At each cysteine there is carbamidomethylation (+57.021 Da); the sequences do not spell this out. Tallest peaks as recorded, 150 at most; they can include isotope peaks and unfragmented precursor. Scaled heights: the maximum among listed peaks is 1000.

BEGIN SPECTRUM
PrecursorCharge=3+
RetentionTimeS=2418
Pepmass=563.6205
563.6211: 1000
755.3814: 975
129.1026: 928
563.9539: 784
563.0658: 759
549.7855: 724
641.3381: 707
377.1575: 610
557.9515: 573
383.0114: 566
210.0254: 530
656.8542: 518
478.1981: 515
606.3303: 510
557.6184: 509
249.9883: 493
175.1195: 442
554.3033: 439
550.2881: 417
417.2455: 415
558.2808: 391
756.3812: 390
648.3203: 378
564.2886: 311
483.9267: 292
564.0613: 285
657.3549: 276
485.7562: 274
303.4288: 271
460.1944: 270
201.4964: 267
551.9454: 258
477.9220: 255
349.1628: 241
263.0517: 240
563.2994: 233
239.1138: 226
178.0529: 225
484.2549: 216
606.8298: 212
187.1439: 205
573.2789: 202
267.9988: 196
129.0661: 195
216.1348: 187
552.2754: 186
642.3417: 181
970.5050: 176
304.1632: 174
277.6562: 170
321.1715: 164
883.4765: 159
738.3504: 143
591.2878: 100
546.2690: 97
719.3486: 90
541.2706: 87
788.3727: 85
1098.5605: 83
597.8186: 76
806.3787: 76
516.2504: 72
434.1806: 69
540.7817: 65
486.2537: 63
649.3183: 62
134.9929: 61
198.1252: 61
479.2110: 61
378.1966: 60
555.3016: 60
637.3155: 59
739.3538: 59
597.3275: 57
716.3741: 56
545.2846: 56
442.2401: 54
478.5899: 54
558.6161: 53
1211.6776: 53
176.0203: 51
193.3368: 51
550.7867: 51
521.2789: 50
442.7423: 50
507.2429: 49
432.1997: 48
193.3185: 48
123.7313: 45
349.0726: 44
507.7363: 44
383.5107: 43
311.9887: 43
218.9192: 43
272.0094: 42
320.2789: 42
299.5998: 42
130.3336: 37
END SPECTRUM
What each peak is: 563.6211 -> prec³⁺; 755.3814 -> y6; 563.9539 -> prec³⁺ iso1; 549.7855 -> y10²⁺; 641.3381 -> y5; 377.1575 -> b3; 557.9515 -> prec-NH3³⁺; 656.8542 -> y12²⁺; 478.1981 -> b4; 606.3303 -> y11²⁺; 557.6184 -> prec-H2O³⁺; 175.1195 -> y1; 554.3033 -> y4; 550.2881 -> y10²⁺ iso1; 417.2455 -> y3; 558.2808 -> prec-NH3³⁺ iso1; 756.3812 -> y6 iso1; 648.3203 -> b6; 564.2886 -> prec³⁺ iso2; 483.9267 -> y13³⁺; 657.3549 -> y12²⁺ iso1; 485.7562 -> y8²⁺; 460.1944 -> b4-H2O; 349.1628 -> a3; 239.1138 -> internal HT; 606.8298 -> y11²⁺ iso1; 573.2789 -> b5-H2O; 129.0661 -> internal GA; 216.1348 -> internal SK; 642.3417 -> y5 iso1; 970.5050 -> y8; 304.1632 -> y2; 277.6562 -> y4²⁺; 321.1715 -> y5²⁺; 883.4765 -> y7; 738.3504 -> y6-NH3; 591.2878 -> b5; 719.3486 -> b7; 541.2706 -> y10-NH3²⁺; 788.3727 -> b8-H2O; 1098.5605 -> y10; 597.8186 -> y11-NH3²⁺; 806.3787 -> b8; 516.2504 -> b10-NH3²⁺; 540.7817 -> y10-H2O²⁺; 486.2537 -> y8²⁺ iso1; 649.3183 -> b6 iso1; 198.1252 -> internal SK-H2O; 378.1966 -> y6²⁺; 555.3016 -> y4 iso1; 739.3538 -> y6-NH3 iso1; 597.3275 -> y11-H2O²⁺; 716.3741 -> y13-H2O²⁺; 442.2401 -> y7²⁺; 558.6161 -> prec-NH3³⁺ iso2; 550.7867 -> y10²⁺ iso2; 521.2789 -> y9²⁺; 442.7423 -> y7²⁺ iso1
Leading candidate: (pyro)-QQHTLGASKNSHLER
Assignment confidence: firm, 99%
Mods: cyclisation to pyroglutamate on the N-terminus
Elemental formula: C70H113N25O24
Mass error: +0.4 ppm
Matched intensity: 68%
Bonds covered: 13 of 14
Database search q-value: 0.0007
Organism: Drosophila virilis
Neutral mass: 1687.840 Da

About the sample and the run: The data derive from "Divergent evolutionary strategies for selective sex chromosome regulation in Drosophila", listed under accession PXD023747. Organism: Drosophila virilis. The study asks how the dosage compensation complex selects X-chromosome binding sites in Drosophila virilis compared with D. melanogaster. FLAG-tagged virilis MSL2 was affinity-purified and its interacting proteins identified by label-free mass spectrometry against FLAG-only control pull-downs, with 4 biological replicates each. Recorded for this sample: treatment: FLAG pull-down of MSL2vir-FLAG; extract: anti-FLAG affinity purification, on-bead tryptic digest. Digestion enzyme: trypsin. The peptide ions were fragmented by HCD; the mass spectrometer was Q Exactive HF.